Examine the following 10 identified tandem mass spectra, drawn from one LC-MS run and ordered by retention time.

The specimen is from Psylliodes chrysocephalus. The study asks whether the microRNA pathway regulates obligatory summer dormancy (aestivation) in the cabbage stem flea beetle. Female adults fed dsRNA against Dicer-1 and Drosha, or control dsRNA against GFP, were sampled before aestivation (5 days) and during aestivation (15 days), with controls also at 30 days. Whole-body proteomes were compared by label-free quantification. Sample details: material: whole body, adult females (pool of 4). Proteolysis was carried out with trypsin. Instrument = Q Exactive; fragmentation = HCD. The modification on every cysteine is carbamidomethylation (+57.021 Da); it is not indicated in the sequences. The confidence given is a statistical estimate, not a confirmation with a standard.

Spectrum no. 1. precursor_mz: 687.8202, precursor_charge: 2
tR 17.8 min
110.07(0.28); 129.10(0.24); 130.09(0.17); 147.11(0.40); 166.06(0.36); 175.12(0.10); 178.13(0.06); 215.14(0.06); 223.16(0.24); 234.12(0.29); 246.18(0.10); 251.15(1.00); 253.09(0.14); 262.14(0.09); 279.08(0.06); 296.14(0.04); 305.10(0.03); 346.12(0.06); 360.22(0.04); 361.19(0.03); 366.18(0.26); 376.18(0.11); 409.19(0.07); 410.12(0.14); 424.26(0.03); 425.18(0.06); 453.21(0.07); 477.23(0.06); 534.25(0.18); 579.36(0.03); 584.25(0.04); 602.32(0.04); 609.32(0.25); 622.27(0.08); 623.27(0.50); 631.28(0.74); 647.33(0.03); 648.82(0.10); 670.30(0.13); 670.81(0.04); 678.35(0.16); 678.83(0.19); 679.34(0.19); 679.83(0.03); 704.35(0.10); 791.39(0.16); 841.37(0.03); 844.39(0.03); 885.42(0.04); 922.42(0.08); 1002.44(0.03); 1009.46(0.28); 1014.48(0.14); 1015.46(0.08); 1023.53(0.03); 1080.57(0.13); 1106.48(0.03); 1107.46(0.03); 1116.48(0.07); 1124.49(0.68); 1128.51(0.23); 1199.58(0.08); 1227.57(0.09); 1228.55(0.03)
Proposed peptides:
1. LHDSMSGLGTNDK 99%
Annotated peaks: {"110.07": "H immonium", "129.10": "y1-H2O", "130.09": "y1-NH3", "147.11": "y1", "223.16": "a2", "251.15": "b2", "253.09": "HD internal", "262.14": "y2", "366.18": "b3", "376.18": "y3", "453.21": "b4", "477.23": "y4", "534.25": "y5", "584.25": "b5", "622.27": "y12-H2O^2", "631.28": "y12^2", "647.33": "y6", "704.35": "y7", "791.39": "y8", "922.42": "y9", "1009.46": "y10", "1106.48": "y11-H2O", "1107.46": "y11-NH3", "1124.49": "y11"}

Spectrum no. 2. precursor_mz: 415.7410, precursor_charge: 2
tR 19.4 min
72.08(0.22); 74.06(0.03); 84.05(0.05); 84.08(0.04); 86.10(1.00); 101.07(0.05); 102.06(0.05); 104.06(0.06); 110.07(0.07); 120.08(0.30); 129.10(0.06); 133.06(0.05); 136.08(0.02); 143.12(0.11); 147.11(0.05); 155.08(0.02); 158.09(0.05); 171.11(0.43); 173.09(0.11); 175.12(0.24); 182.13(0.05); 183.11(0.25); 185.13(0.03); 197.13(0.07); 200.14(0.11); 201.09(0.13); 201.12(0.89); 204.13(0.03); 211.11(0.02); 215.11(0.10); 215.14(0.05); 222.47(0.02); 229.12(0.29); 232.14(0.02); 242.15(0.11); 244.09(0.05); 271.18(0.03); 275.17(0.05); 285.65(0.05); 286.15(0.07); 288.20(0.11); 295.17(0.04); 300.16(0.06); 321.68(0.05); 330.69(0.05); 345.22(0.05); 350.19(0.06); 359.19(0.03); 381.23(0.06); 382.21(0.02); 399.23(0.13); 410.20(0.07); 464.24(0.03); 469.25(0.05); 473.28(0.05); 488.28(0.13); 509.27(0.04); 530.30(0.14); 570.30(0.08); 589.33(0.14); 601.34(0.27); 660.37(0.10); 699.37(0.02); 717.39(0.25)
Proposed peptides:
1. LGATAELR 99%
Annotated peaks: {"74.06": "T immonium", "84.05": "E-H2O immonium", "86.10": "L/I immonium", "102.06": "E immonium", "143.12": "a2", "155.08": "AT-H2O internal", "158.09": "y1-NH3", "171.11": "b2", "173.09": "AT internal", "175.12": "y1", "242.15": "b3", "271.18": "y2-NH3", "288.20": "y2", "295.17": "y5^2", "321.68": "y6-H2O^2", "350.19": "y7-H2O^2", "399.23": "y3-H2O", "488.28": "y4", "589.33": "y5", "660.37": "y6", "717.39": "y7"}

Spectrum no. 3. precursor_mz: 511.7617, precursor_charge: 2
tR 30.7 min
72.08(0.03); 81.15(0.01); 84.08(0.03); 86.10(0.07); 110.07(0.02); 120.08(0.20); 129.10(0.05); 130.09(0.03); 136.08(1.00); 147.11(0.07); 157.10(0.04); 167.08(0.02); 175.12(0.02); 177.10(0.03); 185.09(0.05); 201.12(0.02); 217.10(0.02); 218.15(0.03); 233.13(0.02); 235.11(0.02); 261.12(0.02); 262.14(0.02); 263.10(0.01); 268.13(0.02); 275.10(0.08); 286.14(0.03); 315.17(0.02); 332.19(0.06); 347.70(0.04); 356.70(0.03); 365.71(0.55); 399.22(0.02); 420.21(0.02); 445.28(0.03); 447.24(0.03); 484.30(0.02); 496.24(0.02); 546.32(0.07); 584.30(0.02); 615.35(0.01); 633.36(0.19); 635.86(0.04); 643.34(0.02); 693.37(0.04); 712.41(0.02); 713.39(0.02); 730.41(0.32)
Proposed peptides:
1. [+42.0106]-SYPSTLNAK 99%
Annotated peaks: {"84.08": "K-NH3 immonium", "86.10": "L/I immonium", "129.10": "y1-H2O", "130.09": "y1-NH3", "136.08": "Y immonium", "147.11": "y1", "157.10": "PS-CO internal", "167.08": "PS-H2O internal", "185.09": "PS internal", "201.12": "y2-NH3", "218.15": "y2", "233.13": "YP-CO internal", "261.12": "YP internal", "268.13": "PST-H2O internal", "275.10": "b2-H2O", "286.14": "PST internal", "315.17": "y3-NH3", "332.19": "y3", "356.70": "y7-H2O^2", "365.71": "y7^2", "399.22": "PSTL internal", "445.28": "y4", "447.24": "y8^2", "546.32": "y5", "584.30": "PSTLNA internal", "615.35": "y6-H2O", "633.36": "y6", "712.41": "y7-H2O", "713.39": "y7-NH3", "730.41": "y7"}

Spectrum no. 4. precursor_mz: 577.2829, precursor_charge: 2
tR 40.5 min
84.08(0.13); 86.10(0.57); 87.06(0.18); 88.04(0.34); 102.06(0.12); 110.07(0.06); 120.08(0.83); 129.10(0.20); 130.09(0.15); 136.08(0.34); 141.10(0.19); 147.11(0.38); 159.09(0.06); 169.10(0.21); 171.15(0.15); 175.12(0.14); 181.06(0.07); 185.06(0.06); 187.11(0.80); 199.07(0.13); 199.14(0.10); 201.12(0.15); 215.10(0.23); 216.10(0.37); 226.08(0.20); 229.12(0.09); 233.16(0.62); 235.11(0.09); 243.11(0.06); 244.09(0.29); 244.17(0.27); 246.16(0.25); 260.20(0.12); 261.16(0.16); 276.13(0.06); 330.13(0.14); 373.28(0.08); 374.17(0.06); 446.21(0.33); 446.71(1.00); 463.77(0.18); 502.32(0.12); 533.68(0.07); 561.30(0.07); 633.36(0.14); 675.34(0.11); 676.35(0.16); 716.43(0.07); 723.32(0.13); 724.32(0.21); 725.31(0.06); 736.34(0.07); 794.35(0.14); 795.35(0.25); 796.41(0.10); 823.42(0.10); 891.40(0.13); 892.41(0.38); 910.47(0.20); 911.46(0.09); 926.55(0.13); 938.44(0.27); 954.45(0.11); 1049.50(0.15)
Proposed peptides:
1. NENYMELIK 99%
Annotated peaks: {"84.08": "K-NH3 immonium", "86.10": "L/I immonium", "87.06": "a1", "102.06": "E immonium", "129.10": "y1-H2O", "130.09": "y1-NH3", "136.08": "Y immonium", "147.11": "y1", "216.10": "a2", "226.08": "b2-H2O", "244.09": "b2", "260.20": "y2", "373.28": "y3", "374.17": "MEL internal", "502.32": "y4", "633.36": "y5", "910.47": "y7"}

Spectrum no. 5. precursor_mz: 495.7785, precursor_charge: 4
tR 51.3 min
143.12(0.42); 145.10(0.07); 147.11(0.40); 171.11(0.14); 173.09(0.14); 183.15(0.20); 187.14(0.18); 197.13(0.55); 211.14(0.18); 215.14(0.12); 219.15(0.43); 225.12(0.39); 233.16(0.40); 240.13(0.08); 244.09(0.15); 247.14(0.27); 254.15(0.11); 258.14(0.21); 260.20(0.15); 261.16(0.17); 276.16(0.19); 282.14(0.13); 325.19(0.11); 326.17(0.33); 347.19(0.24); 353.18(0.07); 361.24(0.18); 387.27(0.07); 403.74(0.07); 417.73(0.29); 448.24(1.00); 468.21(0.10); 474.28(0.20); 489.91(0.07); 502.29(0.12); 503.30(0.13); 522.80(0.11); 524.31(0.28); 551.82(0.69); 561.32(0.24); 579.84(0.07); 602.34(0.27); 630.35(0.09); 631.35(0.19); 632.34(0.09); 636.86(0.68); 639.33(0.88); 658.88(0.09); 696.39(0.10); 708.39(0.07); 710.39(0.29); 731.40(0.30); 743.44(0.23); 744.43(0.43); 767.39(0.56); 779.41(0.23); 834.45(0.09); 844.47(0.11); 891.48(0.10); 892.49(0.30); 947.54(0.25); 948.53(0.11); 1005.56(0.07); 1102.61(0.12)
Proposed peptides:
1. KNNVQIHLPLDFITAEK 99%
Annotated peaks: {"147.11": "y1", "258.14": "y2-H2O", "276.16": "y2", "326.17": "PLD internal", "347.19": "y3", "417.73": "b7^2", "448.24": "y4", "474.28": "b8^2", "522.80": "b9^2", "561.32": "y5", "636.86": "b11^2", "708.39": "y6", "710.39": "b12^2", "834.45": "b7", "844.47": "b15-NH3^2", "947.54": "b8"}

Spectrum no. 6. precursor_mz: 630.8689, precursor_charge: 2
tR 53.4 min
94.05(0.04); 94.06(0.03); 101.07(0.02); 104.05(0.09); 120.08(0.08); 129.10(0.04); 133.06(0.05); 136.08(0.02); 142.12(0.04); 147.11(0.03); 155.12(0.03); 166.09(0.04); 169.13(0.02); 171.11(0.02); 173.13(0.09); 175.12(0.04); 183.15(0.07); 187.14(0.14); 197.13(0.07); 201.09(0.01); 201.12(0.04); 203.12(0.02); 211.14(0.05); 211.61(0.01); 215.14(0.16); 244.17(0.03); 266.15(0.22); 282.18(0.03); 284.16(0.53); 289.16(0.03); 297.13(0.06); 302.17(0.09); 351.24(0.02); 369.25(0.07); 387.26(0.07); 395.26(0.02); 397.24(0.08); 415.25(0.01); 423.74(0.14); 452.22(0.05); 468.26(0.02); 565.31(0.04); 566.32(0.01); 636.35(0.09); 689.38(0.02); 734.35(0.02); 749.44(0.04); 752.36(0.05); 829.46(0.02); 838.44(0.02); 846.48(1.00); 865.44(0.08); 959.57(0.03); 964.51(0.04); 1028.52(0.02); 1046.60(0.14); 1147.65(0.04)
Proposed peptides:
1. ITSIPIALYGGR 99%
Annotated peaks: {"136.08": "Y immonium", "173.13": "SI-CO internal", "175.12": "y1", "183.15": "IP-CO internal", "187.14": "a2", "197.13": "b2-H2O", "201.12": "SI internal", "211.14": "IP internal", "215.14": "b2", "282.18": "PIA internal", "284.16": "b3-H2O", "289.16": "y3", "302.17": "b3", "387.26": "a4", "395.26": "IPIA internal", "397.24": "b4-H2O", "415.25": "b4", "423.74": "y8^2", "452.22": "y4", "565.31": "y5", "636.35": "y6", "749.44": "y7", "829.46": "y8-NH3", "846.48": "y8", "959.57": "y9", "1046.60": "y10", "1147.65": "y11"}

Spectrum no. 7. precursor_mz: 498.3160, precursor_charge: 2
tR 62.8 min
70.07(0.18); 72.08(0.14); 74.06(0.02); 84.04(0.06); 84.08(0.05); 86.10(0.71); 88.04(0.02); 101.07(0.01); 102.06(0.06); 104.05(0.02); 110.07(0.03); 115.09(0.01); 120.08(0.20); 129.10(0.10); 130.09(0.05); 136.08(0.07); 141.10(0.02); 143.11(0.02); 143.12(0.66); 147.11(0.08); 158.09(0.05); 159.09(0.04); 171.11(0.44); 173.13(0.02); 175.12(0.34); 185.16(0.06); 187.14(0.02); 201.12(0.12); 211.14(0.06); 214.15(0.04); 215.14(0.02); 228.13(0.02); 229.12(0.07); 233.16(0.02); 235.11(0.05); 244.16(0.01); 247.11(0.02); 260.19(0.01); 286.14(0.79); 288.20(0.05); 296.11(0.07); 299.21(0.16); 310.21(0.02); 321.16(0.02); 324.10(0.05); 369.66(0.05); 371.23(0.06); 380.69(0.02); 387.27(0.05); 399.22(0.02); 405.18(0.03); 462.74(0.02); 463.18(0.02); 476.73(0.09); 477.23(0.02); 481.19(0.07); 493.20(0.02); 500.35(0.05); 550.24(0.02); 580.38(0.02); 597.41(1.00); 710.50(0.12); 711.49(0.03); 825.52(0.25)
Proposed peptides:
1. GLDLPLVIR 99%
Annotated peaks: {"70.07": "P immonium", "72.08": "V immonium", "86.10": "L/I immonium", "88.04": "D immonium", "143.12": "a2", "158.09": "y1-NH3", "171.11": "b2", "175.12": "y1", "201.12": "LD-CO internal", "211.14": "LP internal", "229.12": "LD internal", "286.14": "b3", "288.20": "y2", "299.21": "y5^2", "310.21": "PLV internal", "371.23": "a4", "387.27": "y3", "399.22": "b4", "500.35": "y4", "580.38": "y5-NH3", "597.41": "y5", "710.50": "y6", "825.52": "y7"}

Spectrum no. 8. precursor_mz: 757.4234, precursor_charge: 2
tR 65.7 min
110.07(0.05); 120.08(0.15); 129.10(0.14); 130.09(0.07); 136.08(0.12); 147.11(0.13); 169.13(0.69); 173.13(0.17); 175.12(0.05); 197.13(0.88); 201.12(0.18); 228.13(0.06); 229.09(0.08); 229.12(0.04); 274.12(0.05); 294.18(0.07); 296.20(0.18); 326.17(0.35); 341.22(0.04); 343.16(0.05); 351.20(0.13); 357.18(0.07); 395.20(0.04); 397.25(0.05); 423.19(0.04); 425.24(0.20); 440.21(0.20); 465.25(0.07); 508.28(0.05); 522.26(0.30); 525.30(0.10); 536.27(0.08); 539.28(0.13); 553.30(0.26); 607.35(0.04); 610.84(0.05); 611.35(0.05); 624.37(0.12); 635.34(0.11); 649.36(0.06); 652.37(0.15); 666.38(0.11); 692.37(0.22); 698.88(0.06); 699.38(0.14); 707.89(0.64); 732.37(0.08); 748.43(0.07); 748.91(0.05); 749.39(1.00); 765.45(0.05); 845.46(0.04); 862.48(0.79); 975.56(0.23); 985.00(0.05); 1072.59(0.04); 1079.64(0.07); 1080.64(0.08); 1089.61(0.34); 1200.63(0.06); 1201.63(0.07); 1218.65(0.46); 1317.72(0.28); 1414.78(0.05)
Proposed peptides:
1. VPVENLLGGLGNGFK 99%
Annotated peaks: {"120.08": "F immonium", "129.10": "y1-H2O", "130.09": "y1-NH3", "147.11": "y1", "169.13": "a2", "197.13": "b2", "201.12": "VE-CO internal", "228.13": "NL internal", "229.09": "GNG internal", "229.12": "VE internal", "294.18": "y2", "296.20": "b3", "326.17": "PVE internal", "341.22": "NLL internal", "343.16": "VEN internal", "351.20": "y3", "357.18": "ENL internal", "397.25": "a4", "425.24": "b4", "440.21": "PVEN internal", "465.25": "y4", "522.26": "y5", "539.28": "b5", "553.30": "PVENL internal", "624.37": "a6", "652.37": "b6", "666.38": "PVENLL internal", "692.37": "y7", "698.88": "y14-H2O^2", "699.38": "y14-NH3^2", "707.89": "y14^2", "732.37": "y8-NH3", "748.91": "parent-NH3^2", "749.39": "y8", "765.45": "b7", "862.48": "y9", "975.56": "y10", "1089.61": "y11", "1200.63": "y12-H2O", "1201.63": "y12-NH3", "1218.65": "y12", "1317.72": "y13", "1414.78": "y14"}

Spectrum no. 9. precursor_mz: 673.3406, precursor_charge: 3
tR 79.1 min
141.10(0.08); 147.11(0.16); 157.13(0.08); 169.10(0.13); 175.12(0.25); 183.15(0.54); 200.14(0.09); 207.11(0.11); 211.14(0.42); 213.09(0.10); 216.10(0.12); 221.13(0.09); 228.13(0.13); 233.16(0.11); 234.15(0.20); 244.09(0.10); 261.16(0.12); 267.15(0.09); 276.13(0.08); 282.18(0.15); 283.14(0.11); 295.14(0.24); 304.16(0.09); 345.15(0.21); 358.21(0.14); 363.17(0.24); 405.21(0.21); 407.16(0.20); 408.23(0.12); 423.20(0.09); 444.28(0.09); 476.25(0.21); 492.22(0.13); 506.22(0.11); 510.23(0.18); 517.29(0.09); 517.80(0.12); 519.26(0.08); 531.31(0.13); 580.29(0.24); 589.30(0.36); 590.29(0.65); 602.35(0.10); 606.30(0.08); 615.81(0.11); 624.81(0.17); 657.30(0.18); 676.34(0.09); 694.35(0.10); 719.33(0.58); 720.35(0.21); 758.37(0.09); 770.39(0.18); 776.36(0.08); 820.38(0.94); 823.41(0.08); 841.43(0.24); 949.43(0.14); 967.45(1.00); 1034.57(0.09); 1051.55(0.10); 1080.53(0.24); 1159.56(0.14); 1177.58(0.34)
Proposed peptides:
1. FSQFFIAPLFTENATER 99%
Annotated peaks: {"141.10": "AP-CO internal", "169.10": "AP internal", "175.12": "y1", "183.15": "PL-CO internal", "207.11": "a2", "211.14": "PL internal", "216.10": "SQ internal", "233.16": "FI-CO internal", "244.09": "EN internal", "261.16": "FI internal", "267.15": "FF-CO internal", "276.13": "QF internal", "282.18": "IAP internal", "295.14": "FF internal", "304.16": "y2", "345.15": "b3-H2O", "358.21": "PLF internal", "363.17": "b3", "405.21": "y3", "408.23": "FFI internal", "423.20": "QFF internal", "476.25": "y4", "492.22": "b4-H2O", "510.23": "b4", "580.29": "y10-H2O^2", "589.30": "y10^2", "590.29": "y5", "615.81": "y11-H2O^2", "624.81": "y11^2", "657.30": "b5", "719.33": "y6", "770.39": "b6", "820.38": "y7", "823.41": "b7-H2O", "841.43": "b7", "949.43": "y8-H2O", "967.45": "y8", "1051.55": "b9", "1080.53": "y9", "1159.56": "y10-H2O", "1177.58": "y10"}

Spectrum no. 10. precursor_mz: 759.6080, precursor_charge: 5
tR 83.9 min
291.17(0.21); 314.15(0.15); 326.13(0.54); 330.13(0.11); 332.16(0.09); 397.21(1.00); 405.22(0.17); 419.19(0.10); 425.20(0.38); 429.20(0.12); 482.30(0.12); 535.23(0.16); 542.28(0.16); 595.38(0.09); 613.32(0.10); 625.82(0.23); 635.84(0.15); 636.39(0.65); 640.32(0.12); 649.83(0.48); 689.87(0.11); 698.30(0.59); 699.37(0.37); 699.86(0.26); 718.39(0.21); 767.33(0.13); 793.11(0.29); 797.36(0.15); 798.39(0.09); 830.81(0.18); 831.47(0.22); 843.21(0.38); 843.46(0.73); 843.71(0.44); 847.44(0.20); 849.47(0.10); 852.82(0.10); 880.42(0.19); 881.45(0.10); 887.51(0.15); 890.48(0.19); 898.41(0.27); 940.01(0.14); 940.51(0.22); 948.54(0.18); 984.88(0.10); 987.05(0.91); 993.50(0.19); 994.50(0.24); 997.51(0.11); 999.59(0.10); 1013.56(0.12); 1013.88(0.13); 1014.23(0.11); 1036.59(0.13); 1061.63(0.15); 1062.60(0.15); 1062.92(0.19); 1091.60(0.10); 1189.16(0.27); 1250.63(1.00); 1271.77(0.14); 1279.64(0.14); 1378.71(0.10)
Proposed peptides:
1. [-17.0265]-QVDVPSFSGSFGILPAHVPTLAVLKPGVVTVYEDSGK 90%
Annotated peaks: {"291.17": "y3", "314.15": "PSF-H2O internal", "326.13": "b3", "332.16": "PSF internal", "397.21": "a4", "405.22": "PAHV internal", "419.19": "PSFS internal", "425.20": "b4", "482.30": "PTLAV internal", "535.23": "y5", "595.38": "PTLAVL internal", "625.82": "y12^2", "689.87": "y13^2", "698.30": "y6", "793.11": "y23^3", "797.36": "y7", "830.81": "y24^3", "831.47": "y16^2", "880.42": "y8-H2O", "887.51": "y26^3", "898.41": "y8", "987.05": "y19^2", "1013.56": "y30^3", "1036.59": "y20^2", "1091.60": "y32^3", "1189.16": "y23^2", "1250.63": "y12", "1378.71": "y13"}